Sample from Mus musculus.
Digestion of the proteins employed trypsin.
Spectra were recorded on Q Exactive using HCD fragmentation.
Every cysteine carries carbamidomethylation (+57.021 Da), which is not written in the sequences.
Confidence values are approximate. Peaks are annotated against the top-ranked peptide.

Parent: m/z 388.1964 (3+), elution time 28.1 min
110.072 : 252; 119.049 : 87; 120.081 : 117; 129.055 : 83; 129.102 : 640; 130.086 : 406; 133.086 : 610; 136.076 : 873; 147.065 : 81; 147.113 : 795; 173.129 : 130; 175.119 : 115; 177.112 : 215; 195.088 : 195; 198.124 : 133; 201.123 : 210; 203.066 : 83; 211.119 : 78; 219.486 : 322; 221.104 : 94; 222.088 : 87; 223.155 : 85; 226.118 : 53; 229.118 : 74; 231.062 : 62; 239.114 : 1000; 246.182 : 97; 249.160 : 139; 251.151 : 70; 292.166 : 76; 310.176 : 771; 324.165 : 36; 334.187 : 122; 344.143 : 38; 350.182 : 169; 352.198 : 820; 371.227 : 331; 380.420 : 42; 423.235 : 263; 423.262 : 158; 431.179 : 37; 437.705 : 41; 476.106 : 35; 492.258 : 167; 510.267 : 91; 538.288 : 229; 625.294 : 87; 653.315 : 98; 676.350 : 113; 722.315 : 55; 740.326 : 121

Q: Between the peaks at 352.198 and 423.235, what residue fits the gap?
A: The two peaks differ by 71.037; this matches alanine (A), residue mass 71.037.

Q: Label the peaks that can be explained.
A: 147.113 y1 +K, 310.176 y2 +Y, 423.262 y3 +L, 538.288 y4 +D, 653.315 y5 +D, 239.114 b2 +TH, 352.198 b3 +L, 423.235 b4 +A, 510.267 b5 +S, 625.294 b6 +D, 740.326 b7 +D, 129.102 y1-H2O, 130.086 y1-NH3, 292.166 y2-H2O, 221.104 b2-H2O, 334.187 b3-H2O, 492.258 b5-H2O, 722.315 b7-H2O, 211.119 a2, 201.123 DL-CO internal, 203.066 SD internal, 223.155 HL-CO internal, 229.118 DL internal, 231.062 DD internal, 251.151 HL internal, 344.143 DDL internal, 431.179 SDDL internal, 110.072 imm(H), 136.076 imm(Y)

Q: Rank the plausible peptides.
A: {"THLASDDLYK": 0.99}